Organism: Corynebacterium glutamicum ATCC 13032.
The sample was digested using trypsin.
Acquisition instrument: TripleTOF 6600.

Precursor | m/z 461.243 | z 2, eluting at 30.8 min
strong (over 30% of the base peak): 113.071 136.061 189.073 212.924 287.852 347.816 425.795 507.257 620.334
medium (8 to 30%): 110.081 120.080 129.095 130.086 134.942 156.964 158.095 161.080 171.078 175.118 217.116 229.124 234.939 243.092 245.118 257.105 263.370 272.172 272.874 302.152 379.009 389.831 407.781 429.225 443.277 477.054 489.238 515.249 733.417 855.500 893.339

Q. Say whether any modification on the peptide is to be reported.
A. No modification to report.

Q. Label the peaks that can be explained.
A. 175.118 (y1 +R), 620.334 (y6), 733.417 (y7 +L), 302.152 (b3 +GML), 489.238 (y5-H2O)

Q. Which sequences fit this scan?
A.
* GMLLGSTSR: very high

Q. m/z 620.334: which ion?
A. m/z 620.334 is identified as y6, representing the last 6 residues (LGSTSR), charge 1+.

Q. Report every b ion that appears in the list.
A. b3.